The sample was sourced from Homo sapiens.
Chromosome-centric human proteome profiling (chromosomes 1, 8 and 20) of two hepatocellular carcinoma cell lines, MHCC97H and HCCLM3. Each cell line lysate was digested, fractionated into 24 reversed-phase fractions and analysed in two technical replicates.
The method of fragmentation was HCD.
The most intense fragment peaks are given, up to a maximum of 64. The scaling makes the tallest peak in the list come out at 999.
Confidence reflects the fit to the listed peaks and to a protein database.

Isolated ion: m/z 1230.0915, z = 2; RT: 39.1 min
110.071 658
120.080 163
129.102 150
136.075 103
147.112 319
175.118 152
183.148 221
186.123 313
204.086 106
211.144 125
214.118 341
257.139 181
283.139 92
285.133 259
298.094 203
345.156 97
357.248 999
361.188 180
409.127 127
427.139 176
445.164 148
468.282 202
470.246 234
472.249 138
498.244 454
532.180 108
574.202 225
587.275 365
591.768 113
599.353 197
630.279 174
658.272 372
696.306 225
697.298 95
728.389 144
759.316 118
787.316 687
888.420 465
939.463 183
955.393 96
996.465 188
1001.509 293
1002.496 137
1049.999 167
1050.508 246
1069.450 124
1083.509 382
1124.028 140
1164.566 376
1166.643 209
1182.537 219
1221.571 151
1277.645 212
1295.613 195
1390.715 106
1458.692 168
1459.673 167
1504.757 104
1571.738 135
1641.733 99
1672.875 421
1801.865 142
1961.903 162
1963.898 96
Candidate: NVFHC[Carbamidomethyl]EPANILYIC[Carbamidomethyl]ENQPLK (prob. 0.99)
Calculated mass: 2458.1773 Da | Backbone bonds with an ion: 15 of 19 | Species: Homo sapiens | Precursor neutral mass: 2458.168 Da
Matched peaks:
- y1, 147.11
- y3, 357.25
- y5, 599.35
- y6, 728.39
- y7, 888.42
- y8, 1001.51
- y9, 1164.57
- y10, 1277.65
- y11, 1390.72
- y12, 1504.76
- y14, 1672.88
- y17^2+, 1050.00
- b2, 214.12
- b3, 361.19
- b4, 498.24
- b5, 658.27
- b6, 787.32
- b8, 955.39
- b9, 1069.45
- b10, 1182.54
- b10^2+, 591.77
- b11, 1295.61
- b12, 1458.69
- b13, 1571.74
- y1-18, 129.10
- y4-17, 468.28
- a2, 186.12
- a4, 470.25
- a5, 630.28
- a6, 759.32
- prec-17^2+, 1221.57
- int PL-28, 183.15
- int PL, 211.14
- int FH-28, 257.14
- int PAN, 283.14
- int FH, 285.13
- int HC[Carbamidomethyl], 298.09
- int HC[Carbamidomethyl]E-18, 409.13
- int HC[Carbamidomethyl]E, 427.14
- int FHC[Carbamidomethyl], 445.16
- int C[Carbamidomethyl]ENQ, 532.18
- int FHC[Carbamidomethyl]E, 574.20
- imm H, 110.07
- imm F, 120.08
- imm Y, 136.08
- y17^2+ iso1, 1050.51